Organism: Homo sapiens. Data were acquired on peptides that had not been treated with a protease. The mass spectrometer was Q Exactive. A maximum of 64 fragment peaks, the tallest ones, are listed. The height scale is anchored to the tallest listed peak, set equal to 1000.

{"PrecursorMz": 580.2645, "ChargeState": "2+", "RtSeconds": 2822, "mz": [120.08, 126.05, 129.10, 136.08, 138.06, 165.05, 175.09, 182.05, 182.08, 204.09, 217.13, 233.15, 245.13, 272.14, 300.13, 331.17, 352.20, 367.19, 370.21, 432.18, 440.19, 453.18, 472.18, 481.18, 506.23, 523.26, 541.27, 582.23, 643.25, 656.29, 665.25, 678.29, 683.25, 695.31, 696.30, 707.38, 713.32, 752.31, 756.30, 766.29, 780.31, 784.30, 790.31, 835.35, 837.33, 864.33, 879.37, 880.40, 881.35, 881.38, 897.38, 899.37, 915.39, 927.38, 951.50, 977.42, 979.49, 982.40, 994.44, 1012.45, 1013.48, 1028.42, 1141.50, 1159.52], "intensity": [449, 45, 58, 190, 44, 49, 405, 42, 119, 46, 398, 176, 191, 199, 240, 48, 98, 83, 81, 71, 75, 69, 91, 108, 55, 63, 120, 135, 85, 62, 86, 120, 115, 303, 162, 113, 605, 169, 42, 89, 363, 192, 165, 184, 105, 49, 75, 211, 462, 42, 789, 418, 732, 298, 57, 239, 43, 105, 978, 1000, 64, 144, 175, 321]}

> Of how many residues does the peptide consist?
Residues: 10.

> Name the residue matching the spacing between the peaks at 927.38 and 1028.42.
The observed gap, 101.04, agrees with the residue mass of threonine (T), 101.05.

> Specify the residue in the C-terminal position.
It is leucine or isoleucine (L/I).

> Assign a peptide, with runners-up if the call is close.
YPWGDGNHTL
Chance of being right: 0.99

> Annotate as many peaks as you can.
* 713.32 = y7
* 1159.52 = p
* 695.31 = y7-H2O
* 927.38 = b8
* 136.08 = immonium Y
* 233.15 = y2
* 790.31 = b7
* 696.30 = y7-NH3
* 1028.42 = b9
* 541.27 = y5
* 352.20 = y3-H2O
* 370.21 = y3
* 523.26 = y5-H2O
* 656.29 = y6
* 881.38 = y8-H2O

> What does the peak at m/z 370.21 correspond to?
That peak, m/z 370.21, is y3: the last 3 residues (HTL), charge 1+.

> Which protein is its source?
Cytochrome c oxidase subunit 6A2, mitochondrial (COX6A2, Q02221), residues 72 to 81.